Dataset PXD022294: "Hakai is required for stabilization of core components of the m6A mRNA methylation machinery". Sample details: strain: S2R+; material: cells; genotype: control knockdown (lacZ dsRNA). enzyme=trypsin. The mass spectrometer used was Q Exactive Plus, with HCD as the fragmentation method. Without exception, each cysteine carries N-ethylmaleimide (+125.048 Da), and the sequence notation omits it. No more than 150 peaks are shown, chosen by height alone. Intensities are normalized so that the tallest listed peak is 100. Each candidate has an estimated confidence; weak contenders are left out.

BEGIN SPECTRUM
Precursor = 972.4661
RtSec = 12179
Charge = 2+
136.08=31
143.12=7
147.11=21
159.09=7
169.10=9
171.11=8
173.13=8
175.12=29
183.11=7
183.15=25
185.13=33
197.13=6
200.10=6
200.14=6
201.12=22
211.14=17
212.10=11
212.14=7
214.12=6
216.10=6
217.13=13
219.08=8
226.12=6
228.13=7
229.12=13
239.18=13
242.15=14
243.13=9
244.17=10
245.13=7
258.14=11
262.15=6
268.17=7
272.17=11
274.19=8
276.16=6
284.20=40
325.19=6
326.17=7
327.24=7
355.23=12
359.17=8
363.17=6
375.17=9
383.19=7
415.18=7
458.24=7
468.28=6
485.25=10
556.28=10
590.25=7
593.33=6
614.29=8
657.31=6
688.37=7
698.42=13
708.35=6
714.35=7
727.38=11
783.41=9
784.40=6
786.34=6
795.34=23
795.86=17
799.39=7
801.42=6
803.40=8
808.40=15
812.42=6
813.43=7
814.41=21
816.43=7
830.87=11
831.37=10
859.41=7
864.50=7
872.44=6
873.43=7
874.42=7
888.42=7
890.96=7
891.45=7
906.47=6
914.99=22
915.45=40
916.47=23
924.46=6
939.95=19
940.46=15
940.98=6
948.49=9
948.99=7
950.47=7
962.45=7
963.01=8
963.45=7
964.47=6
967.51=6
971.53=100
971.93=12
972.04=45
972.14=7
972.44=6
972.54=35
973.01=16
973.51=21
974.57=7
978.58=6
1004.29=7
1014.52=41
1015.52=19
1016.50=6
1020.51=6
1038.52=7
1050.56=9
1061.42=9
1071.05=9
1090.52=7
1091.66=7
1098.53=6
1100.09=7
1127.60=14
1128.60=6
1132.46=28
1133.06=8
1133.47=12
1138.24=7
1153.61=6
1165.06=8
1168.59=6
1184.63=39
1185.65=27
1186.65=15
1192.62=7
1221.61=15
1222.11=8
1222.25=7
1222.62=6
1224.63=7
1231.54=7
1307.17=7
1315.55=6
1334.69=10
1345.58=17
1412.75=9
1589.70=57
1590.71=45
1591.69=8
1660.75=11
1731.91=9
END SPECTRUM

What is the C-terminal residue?
K, that is, lysine.

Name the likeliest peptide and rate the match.
#1 LAVAPFNVACCSEIEK, 99%

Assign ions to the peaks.
1589.70 is y12+ | 1590.71 is y12+ 13C | 284.20 is b3+ | 185.13 is b2+ | 1132.46 is y8+ | 795.34 is y12++ | 147.11 is y1+ | 1345.58 is y10+ | 242.15 is internal-AVA | 355.23 is b4+ | 1133.47 is y8+ 13C | 830.87 is y13++ | 258.14 is y2-H2O+ | 1660.75 is y13+ | 831.37 is y13++ 13C | 1061.42 is y7+ | 359.17 is internal-PFN | 268.17 is internal-VAP | 327.24 is a4+ | 1231.54 is y9+ | 458.24 is internal-PFNV | 963.45 is p-H2O++ | 786.34 is y12-H2O++ | 276.16 is y2+

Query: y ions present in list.
y1, y2, y7, y8, y9, y10, y12 and y13.